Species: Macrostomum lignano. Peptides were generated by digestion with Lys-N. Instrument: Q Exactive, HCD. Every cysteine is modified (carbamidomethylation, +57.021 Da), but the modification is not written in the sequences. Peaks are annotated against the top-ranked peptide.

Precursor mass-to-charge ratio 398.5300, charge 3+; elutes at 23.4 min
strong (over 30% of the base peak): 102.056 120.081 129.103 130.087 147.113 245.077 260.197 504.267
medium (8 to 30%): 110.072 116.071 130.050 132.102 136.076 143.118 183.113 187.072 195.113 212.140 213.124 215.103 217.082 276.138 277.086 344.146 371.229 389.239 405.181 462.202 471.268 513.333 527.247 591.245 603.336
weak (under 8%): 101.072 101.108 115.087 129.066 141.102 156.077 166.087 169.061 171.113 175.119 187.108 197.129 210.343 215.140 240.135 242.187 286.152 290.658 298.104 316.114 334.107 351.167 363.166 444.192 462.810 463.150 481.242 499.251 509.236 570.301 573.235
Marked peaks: 147.113 y1 +K, 260.197 y2 +L, 389.239 y3 +E, 504.267 y4 +D, 603.336 y5 +V, 276.138 b2 +KM[+15.9949], 405.181 b3 +E, 462.202 b4 +G, 591.245 b5 +E, 129.103 y1-18, 130.087 y1-17, 242.187 y2-18, 371.229 y3-18, 212.140 b2-64, 444.192 b4-18, 527.247 b5-64, 573.235 b5-18, 101.108 a1, 298.104 int EGE-18, 316.114 int EGE, 334.107 int M[+15.9949]EG, 344.146 int EVD, 463.150 int M[+15.9949]EGE, 102.056 E immonium
Possible peptides:
1. KM[+15.9949]EGEVDELK, high, 99%
Mods: oxidation on M2 | Chemical formula: C49H84N12O20S | Theoretical neutral mass: 1192.5646 Da | Precursor mass error: +3.0 ppm | Share of listed intensity explained: 56% | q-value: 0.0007 | Observed mass: 1192.568 Da